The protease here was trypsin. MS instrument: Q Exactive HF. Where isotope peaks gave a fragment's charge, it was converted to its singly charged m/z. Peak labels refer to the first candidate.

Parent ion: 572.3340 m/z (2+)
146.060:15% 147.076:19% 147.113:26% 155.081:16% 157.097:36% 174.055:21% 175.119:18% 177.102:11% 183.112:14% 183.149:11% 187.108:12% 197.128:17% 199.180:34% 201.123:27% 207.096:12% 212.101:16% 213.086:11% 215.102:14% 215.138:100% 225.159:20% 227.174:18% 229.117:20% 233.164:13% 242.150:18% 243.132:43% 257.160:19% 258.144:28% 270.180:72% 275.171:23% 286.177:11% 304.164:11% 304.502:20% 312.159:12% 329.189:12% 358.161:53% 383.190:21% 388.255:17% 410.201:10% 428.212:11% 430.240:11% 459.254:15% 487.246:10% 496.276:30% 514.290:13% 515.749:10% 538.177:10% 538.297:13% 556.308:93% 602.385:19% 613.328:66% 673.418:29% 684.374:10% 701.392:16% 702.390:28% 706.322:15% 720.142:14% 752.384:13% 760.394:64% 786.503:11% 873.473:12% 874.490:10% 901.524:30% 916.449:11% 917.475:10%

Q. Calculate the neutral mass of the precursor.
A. 1142.653 Da, which is the difference m/z − 1.00728 multiplied by 2.

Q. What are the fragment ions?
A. 147.11 y1 +K, 275.17 y2 +Q, 388.26 y3 +I, 602.39 y5 +TL, 673.42 y6 +A, 786.50 y7 +L, 901.52 y8 +D, 243.13 b2 +LE, 358.16 b3 +D, 257.16 y2-H2O, 258.14 y2-NH3, 215.14 a2, 286.18 int(LAT)

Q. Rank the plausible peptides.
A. LEDLATLIQK (99%)